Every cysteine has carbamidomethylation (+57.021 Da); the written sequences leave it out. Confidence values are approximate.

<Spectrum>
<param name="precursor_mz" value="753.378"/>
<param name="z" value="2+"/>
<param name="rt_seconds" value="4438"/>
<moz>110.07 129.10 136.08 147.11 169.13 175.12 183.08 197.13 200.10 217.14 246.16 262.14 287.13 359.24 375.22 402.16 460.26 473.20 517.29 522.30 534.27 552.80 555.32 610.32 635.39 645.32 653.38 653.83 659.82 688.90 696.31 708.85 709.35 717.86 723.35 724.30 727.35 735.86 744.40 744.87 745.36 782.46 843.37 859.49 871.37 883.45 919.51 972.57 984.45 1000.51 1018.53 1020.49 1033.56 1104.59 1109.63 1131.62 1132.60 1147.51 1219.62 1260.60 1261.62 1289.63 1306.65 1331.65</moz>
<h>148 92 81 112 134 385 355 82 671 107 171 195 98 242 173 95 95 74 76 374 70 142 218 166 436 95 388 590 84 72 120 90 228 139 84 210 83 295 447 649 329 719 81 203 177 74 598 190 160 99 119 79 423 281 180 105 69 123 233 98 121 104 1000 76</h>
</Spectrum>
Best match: AQSDANHFLYLAR (0.99)
Chemical formula: C67H100N20O20
Bond coverage: 12 of 12
Order not fixed by the main ion series: none
Ion assignments: 175.12 -> y1+, 246.16 -> y2+, 359.24 -> y3+, 522.30 -> y4+, 635.39 -> y5+, 782.46 -> y6+, 919.51 -> y7+, 460.26 -> y7++, 1033.56 -> y8+, 517.29 -> y8++, 1104.59 -> y9+, 552.80 -> y9++, 1219.62 -> y10+, 610.32 -> y10++, 1306.65 -> y11+, 653.83 -> y11++, 717.86 -> y12++, 200.10 -> b2+, 287.13 -> b3+, 402.16 -> b4+, 473.20 -> b5+, 724.30 -> b7+, 871.37 -> b8+, 984.45 -> b9+, 1147.51 -> b10+, 1260.60 -> b11+, 1331.65 -> b12+, 1289.63 -> y11-NH3+, 645.32 -> y11-NH3++, 708.85 -> y12-H2O++, 709.35 -> y12-NH3++, 183.08 -> b2-NH3+, 696.31 -> a7+, 843.37 -> a8+, 110.07 -> imm. H, 136.08 -> imm. Y

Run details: Enzymatic digestion was performed using trypsin. Acquisition: HCD on Orbitrap Exploris 480.